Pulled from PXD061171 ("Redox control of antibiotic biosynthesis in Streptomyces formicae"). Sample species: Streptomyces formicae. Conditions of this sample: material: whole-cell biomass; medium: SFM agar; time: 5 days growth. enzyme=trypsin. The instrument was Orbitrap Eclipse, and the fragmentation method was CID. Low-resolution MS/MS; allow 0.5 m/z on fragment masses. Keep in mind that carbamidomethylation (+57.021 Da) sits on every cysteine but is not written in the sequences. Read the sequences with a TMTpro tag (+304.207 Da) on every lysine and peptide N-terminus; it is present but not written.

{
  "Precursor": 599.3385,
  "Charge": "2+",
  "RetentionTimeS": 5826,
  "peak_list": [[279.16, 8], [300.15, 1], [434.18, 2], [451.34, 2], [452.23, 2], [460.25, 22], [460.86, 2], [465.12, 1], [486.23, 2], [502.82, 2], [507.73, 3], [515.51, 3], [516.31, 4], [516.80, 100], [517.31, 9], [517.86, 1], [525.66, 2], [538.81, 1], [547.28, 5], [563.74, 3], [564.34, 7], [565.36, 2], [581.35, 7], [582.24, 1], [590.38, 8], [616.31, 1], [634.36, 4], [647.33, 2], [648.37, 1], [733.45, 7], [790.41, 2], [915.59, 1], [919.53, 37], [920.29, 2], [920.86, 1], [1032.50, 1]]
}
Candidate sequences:
1. ELSVGELF, probability 99%
Molecular formula: C49[13C]7H89N9[15N]2O17 | Explained intensity: 31% | Bond coverage: 5 of 7 | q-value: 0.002 | Source protein: Siderophore biosynthesis non-ribosomal peptide synthetase modules, Bacillibactin synthetase component F (KY5_0303c, A0A291Q0R2) | Organism: Streptomyces formicae | Neutral mass: 1196.662 Da | Specificity: one end was not made by the enzyme | Order taken from the database: E1-L2, L7-F8
Matched peaks: y2 at 279.16 | y5 at 564.34 | b2 at 547.28 | b3 at 634.36 | b4 at 733.45 | b5 at 790.41 | b6 at 919.53 | p-H2O(2+) at 590.38 | y5+i at 565.36